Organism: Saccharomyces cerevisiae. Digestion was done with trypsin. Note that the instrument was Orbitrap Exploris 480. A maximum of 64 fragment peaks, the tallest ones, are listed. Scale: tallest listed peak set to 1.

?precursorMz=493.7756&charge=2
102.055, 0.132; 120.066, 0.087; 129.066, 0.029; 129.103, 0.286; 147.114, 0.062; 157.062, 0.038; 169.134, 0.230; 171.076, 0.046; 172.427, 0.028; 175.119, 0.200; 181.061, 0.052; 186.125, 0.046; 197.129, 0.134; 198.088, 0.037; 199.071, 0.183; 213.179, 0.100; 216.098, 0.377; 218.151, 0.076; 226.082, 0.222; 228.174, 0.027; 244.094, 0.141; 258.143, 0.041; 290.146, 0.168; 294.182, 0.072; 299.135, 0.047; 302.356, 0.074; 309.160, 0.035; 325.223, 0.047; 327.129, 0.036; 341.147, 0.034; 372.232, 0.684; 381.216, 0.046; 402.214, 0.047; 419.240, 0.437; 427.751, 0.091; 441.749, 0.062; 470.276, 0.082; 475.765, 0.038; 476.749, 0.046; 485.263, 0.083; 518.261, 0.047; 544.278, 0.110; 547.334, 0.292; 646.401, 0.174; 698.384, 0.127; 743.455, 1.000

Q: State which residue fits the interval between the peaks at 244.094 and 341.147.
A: Observed 97.053, residue mass 97.053, matched to proline (P).

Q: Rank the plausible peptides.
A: NEPVKPFR - confident

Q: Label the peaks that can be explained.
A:
imm(E) 102.055
PV-CO internal 169.134
y1 175.119
PV internal 197.129
a2 216.098
b2-H2O 226.082
b2 244.094
PVK internal 325.223
b3 341.147
y6++ 372.232
y3-NH3 402.214
y3 419.240
y7-H2O++ 427.751
precursor-NH3++ 485.263
y4 547.334
y5 646.401
y6 743.455

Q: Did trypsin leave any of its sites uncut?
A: There are none.

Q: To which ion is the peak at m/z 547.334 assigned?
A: The identity of the m/z 547.334 peak is y4: the last 4 residues (KPFR), charge 1+.

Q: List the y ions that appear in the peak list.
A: y1, y3, y4, y5 and y6.

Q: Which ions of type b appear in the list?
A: b2 and b3.